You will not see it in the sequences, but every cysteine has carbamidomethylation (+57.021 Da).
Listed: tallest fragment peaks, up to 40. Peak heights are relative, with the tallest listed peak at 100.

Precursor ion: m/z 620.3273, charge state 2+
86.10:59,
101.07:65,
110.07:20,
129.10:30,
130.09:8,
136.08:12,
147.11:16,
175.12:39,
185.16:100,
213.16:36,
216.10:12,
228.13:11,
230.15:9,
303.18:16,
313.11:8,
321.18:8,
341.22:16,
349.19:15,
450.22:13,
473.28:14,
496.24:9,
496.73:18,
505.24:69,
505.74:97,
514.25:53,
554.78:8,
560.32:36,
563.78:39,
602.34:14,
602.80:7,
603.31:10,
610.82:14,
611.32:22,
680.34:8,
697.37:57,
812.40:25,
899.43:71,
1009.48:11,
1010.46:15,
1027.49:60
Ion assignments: y1 175.12, y2 303.18, y4 473.28, y5 560.32, y6 697.37, y6²⁺ 349.19, y7 812.40, y8 899.43, y8²⁺ 450.22, y9 1027.49, y9²⁺ 514.25, y10²⁺ 563.78, b2 213.16, b3 341.22, b6 680.34, y9-H2O 1009.48, y9-NH3 1010.46, y9-H2O²⁺ 505.24, y9-NH3²⁺ 505.74, y10-H2O²⁺ 554.78, a2 185.16, p-H2O²⁺ 611.32, int(QS) 216.10, int(VQ) 228.13, L/I immonium 86.10, Q immonium 101.07, H immonium 110.07
Possible identities:
#1 LVQSDHSAVQR - 99%
PTMs: none
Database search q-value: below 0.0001
From protein: AP-1 complex subunit gamma-like 2 (AP1G2, O75843)
Location: 336-346
Protein's organism: Homo sapiens
Order taken from the database: A8-V9

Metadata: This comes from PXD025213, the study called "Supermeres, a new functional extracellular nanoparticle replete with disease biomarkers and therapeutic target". Sample species: Homo sapiens. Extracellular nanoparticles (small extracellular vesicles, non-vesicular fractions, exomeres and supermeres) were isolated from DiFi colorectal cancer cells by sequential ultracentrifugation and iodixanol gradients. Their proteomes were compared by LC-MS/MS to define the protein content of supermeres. The protease here was trypsin. Mass spectrometer: Q Exactive Plus. Fragmentation method: HCD.